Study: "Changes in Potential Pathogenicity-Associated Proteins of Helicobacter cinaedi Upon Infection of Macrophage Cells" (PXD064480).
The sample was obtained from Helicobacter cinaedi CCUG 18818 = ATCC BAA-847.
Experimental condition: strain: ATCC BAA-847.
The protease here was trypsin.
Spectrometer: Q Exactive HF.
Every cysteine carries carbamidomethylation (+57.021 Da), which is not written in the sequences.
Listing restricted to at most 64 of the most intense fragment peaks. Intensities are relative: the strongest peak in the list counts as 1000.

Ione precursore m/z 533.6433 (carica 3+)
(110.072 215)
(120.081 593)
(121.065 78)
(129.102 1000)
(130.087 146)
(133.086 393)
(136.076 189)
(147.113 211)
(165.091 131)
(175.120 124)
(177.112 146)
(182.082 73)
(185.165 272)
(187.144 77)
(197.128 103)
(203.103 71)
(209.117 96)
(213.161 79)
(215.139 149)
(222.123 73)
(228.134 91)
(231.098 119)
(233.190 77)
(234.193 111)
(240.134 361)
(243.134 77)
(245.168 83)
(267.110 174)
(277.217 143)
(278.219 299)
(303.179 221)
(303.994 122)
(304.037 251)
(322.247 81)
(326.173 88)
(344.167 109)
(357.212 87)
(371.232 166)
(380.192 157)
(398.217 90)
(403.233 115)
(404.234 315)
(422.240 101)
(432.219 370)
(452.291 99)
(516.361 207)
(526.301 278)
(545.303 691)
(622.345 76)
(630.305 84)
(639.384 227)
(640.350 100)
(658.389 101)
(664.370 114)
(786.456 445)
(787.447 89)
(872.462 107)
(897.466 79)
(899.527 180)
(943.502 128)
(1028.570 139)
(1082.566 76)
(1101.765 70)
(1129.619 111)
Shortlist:
* EKVLTEIFLHELK	confident, 99%
Elemental formula: C75H123N17O21
Monoisotopic mass: 1597.9079 Da
Error: +0.1 ppm
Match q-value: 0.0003
From protein: Aminotransferase (nifS_2, A0AAI8QH34)
Residues: 363-375
Taxon: Helicobacter cinaedi
Measured neutral mass: 1597.908 Da
Order taken from the database: E1-V3, H10-L12
Fragment matches: y1-H2O (129.102) | immonium F (120.081) | y6 (786.456) | b2-H2O (240.134) | y4 (526.301) | y5 (639.384) | immonium H (110.072) | y1 (147.113) | y7 (899.527) | y3-H2O (371.232) | int(LHE) (380.192) | y1-NH3 (130.087) | y8 (1028.570) | b8-NH3 (943.502) | y9 (1129.619) | b4-H2O (452.291) | int(FLH) (398.217) | b3 (357.212) | b2-NH3(2+) (121.065) | y5-NH3 (622.345)